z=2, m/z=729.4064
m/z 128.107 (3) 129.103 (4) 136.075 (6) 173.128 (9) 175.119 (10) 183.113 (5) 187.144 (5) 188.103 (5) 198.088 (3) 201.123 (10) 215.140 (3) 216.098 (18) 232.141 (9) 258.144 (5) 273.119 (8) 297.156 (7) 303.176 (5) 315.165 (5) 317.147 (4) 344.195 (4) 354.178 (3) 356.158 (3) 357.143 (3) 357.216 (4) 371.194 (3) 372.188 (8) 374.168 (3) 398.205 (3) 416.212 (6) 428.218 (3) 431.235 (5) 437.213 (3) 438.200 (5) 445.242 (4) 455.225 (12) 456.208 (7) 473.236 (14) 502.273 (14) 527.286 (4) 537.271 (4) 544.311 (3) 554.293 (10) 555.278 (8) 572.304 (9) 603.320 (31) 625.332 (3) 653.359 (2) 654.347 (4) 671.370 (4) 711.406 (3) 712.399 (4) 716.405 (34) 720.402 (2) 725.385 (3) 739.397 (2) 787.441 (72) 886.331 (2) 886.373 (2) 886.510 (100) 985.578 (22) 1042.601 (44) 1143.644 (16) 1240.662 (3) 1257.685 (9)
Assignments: 175.119 = y1; 232.141 = y2; 303.176 = y3; 431.235 = y4; 502.273 = y5; 603.320 = y6; 716.405 = y7; 787.441 = y8; 886.510 = y9; 985.578 = y10; 1042.601 = y11; 1143.644 = y12; 1257.685 = y13; 201.123 = b2; 315.165 = b3; 416.212 = b4; 473.236 = b5; 572.304 = b6; 671.370 = b7; 1240.662 = y13-NH3; 183.113 = b2-H2O; 297.156 = b3-H2O; 398.205 = b4-H2O; 455.225 = b5-H2O; 456.208 = b5-NH3; 554.293 = b6-H2O; 555.278 = b6-NH3; 653.359 = b7-H2O; 654.347 = b7-NH3; 725.385 = b8-NH3; 173.128 = a2; 445.242 = a5; 544.311 = a6; 720.402 = precursor-H2O++; 187.144 = LT-CO internal; 188.103 = TN-CO internal; 198.088 = TN-H2O internal; 215.140 = LT internal; 216.098 = TN internal; 258.144 = TGV internal; 273.119 = NTG internal; 317.147 = TNT internal; 357.216 = TGVV internal; 372.188 = NTGV internal; 374.168 = TNTG internal
Leading candidate: VTNTGVVALTAQAGR
Posterior probability: 99%
PTMs: none
Chemical formula: C61H108N20O21
Theoretical neutral mass: 1456.7998 Da
Explained intensity: 90%
Cleavages seen: 13 of 14
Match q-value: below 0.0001
Protein match: Adenylyl/Guanylyl and SMODS C-terminal sensor domain-containing protein (Pden_0112, A1AY85)
Location: 416-430
Taxon: Paracoccus denitrificans
Observed mass: 1456.798 Da

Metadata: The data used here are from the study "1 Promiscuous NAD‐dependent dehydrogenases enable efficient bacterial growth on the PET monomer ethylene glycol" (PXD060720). Species sampled: Paracoccus denitrificans SD1. The study asks which enzymes let Paracoccus denitrificans grow on the PET monomer ethylene glycol. Label-free whole-cell proteomics compared cells grown on ethylene glycol with cells grown on glyoxylate, and also profiled laboratory-evolved strains grown on ethylene glycol. Sample conditions: material: cells. Digestion was done with trypsin. Fragmentation by HCD; spectra measured on Orbitrap Exploris 480.